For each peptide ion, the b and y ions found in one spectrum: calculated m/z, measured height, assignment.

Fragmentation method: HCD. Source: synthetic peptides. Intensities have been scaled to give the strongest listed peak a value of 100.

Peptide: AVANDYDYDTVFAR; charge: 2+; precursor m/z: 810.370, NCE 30
	171.113 : 74% b_2
	175.119 : 14% y_1
	242.150 : 22% b_3
	246.156 : 14% y_2
	356.193 : 5% b_4
	393.224 : 35% y_3
	471.220 : 10% b_5
	492.293 : 14% y_4
	593.341 : 44% y_5
	708.367 : 50% y_6
	871.431 : 69% y_7
	986.458 : 100% y_8
	1149.521 : 68% y_9
	1264.548 : 47% y_10
	1378.591 : 40% y_11
	1449.628 : 45% y_12

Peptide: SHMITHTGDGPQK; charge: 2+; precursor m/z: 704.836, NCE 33
	147.113 : 6% y_1
	225.098 : 100% b_2
	356.139 : 72% b_3
	372.224 : 6% y_3
	429.246 : 43% y_4
	469.223 : 20% b_4
	519.227 : 6% b_10^2
	570.270 : 11% b_5
	592.790 : 6% y_11^2
	601.294 : 15% y_6
	631.783 : 6% b_12^2
	661.320 : 14% y_12^2
	702.342 : 21% y_7
	839.401 : 19% y_8
	940.448 : 47% y_9
	980.425 : 21% b_9
	1037.447 : 8% b_10
	1053.532 : 32% y_10
	1184.573 : 52% y_11

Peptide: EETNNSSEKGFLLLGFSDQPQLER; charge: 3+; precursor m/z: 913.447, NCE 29
	175.119 : 15% y_1
	259.092 : 11% b_2
	304.162 : 13% y_2
	321.682 : 6% y_5^2
	417.246 : 8% y_3
	545.304 : 4% y_4
	642.357 : 68% y_5
	668.804 : 6% b_12^2
	725.346 : 7% b_13^2
	770.416 : 41% y_6
	885.442 : 31% y_7
	972.474 : 51% y_8
	1032.542 : 5% y_18^2
	1076.449 : 4% b_10
	1119.543 : 28% y_9
	1133.079 : 4% y_20^2
	1176.564 : 100% y_10
	1223.517 : 10% b_11
	1240.624 : 6% y_22^2
	1289.648 : 30% y_11
	1336.602 : 7% b_12
	1402.733 : 5% y_12
	1449.686 : 5% b_13

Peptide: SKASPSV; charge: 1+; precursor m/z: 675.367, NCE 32
	205.118 : 9% y_2
	216.134 : 11% b_2
	287.171 : 11% b_3
	302.171 : 100% y_3
	374.203 : 63% b_4
	389.203 : 38% y_4
	460.240 : 5% y_5
	471.256 : 7% b_5
	558.288 : 7% b_6
	588.335 : 4% y_6